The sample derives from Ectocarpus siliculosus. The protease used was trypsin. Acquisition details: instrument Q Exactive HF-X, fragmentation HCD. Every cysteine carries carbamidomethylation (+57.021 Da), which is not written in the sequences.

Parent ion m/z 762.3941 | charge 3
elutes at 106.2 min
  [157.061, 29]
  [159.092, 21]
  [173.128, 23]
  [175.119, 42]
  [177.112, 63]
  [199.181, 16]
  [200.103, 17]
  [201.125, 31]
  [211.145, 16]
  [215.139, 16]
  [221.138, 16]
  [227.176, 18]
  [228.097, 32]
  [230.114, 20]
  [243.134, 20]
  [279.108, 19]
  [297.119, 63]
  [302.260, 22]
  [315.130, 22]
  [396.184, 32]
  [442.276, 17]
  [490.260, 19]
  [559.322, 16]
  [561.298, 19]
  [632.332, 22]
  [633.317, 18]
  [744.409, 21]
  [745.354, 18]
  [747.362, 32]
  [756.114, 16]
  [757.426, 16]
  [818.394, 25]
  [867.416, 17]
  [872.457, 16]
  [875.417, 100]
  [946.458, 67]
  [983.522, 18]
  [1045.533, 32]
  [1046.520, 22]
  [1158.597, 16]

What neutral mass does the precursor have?
A neutral mass of 2284.160 Da follows from (m/z − 1.00728) × 3.

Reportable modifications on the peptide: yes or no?
Yes. To report: formylation on the N-terminus.

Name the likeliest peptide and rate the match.
[Formyl]-QASVTQELLEIVAGADAAQSGAK
ID confidence: probable, 90%

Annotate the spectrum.
b1+ (157.061); int LL-CO (199.181); a2+ (200.103); y2-NH3+ (201.125); int EL-CO (215.139); int LL (227.176); b2+ (228.097); int TQ (230.114); int EL (243.134); b3-H2O+ (297.119); b3+ (315.130); b4-H2O+ (396.184); y5+ (490.260); y6+ (561.298); y7+ (632.332); y8+ (747.362); y16++ (757.426); y9+ (818.394); b8-H2O+ (867.416); y10+ (875.417); y11+ (946.458); y12+ (1045.533); y13+ (1158.597)

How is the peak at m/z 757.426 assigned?
The peak at m/z 757.426 is the ion y16++, which here means the last 16 residues (LLEIVAGADAAQSGAK), charge 2+.